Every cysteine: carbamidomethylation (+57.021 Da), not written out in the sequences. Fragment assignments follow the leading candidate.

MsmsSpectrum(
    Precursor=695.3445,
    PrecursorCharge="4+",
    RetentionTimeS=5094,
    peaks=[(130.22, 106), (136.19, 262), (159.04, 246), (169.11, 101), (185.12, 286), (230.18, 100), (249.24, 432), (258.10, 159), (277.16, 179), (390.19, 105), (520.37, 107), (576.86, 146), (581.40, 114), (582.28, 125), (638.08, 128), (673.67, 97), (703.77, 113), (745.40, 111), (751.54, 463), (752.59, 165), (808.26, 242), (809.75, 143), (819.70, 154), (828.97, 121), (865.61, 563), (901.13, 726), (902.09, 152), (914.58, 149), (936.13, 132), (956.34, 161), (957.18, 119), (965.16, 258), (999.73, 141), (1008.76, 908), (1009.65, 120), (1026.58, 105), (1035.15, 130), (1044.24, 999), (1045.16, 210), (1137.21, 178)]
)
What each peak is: 520.37 [y8²⁺]; 576.86 [y9²⁺ +L]; 751.54 [y12²⁺ +DAY]; 808.26 [y13²⁺ +L]; 865.61 [y14²⁺ +D]; 901.13 [y15²⁺ +A]; 965.16 [y16²⁺ +Q]; 1008.76 [y17²⁺ +S]; 1044.24 [y18²⁺ +A]; 1137.21 [y19²⁺ +W]; 277.16 [b2 +IY]; 999.73 [y17-H2O²⁺]; 1035.15 [y18-H2O²⁺]; 745.40 [b7-H2O]; 249.24 [a2]; 136.19 [imm(Y)]; 159.04 [imm(W)]
Match: IYGTAWASQADLDAYLHRLEEAER
How sure: high, 99%
Elemental formula: C123H184N34O40 | Theoretical neutral mass: 2777.3409 Da | Precursor mass error: +2.9 ppm | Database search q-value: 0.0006 | Protein: Threonine--tRNA ligase (thrS, A0A2N9AS65) | Taxon: Methylorubrum extorquens | Order not shown by the fragments: I1-Y2, G3-A5, D13-Y15, H17-R24

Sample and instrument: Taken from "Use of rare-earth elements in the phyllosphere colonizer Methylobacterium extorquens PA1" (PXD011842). Species: Methylorubrum extorquens PA1. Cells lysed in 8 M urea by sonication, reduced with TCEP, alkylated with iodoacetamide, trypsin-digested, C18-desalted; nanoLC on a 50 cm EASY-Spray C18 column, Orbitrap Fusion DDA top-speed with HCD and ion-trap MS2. Sample details: strain: PA1; material: bacterial cells. The digest was prepared with trypsin. Recorded with HCD fragmentation (instrument: Orbitrap Fusion). The fragment scans are low resolution (about ±0.5 m/z).